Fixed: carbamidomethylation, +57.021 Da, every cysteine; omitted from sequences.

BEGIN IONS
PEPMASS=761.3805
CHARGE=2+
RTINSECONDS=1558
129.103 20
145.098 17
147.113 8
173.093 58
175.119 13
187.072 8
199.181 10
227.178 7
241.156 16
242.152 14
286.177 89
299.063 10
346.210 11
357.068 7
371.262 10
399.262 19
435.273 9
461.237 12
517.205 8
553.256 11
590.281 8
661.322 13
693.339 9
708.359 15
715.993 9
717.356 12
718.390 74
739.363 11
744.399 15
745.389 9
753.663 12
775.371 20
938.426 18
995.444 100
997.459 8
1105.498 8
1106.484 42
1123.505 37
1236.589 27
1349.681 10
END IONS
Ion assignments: 147.113 is y1 +K, 346.210 is y3 +AQ, 461.237 is y4 +D, 590.281 is y5 +E, 661.322 is y6 +A, 938.426 is y8 +YN, 995.444 is y9 +G, 1123.505 is y10 +Q, 1236.589 is y11 +L, 1349.681 is y12 +L, 173.093 is b2 +TA, 286.177 is b3 +L, 399.262 is b4 +L, 129.103 is y1-H2O, 1105.498 is y10-H2O, 1106.484 is y10-NH3, 553.256 is y10-H2O++, 145.098 is a2, 187.072 is internal-DA, 199.181 is internal-LL-CO, 227.178 is internal-LL, 242.152 is internal-LQ
First choice: TALLQGYNAEDAQK
Estimated probability: 0.60
Also possible: TALLQGYNEADAQK, 0.40

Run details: Digestion: trypsin. The fragmentation method was HCD, and the measurements were made on LTQ Orbitrap Elite.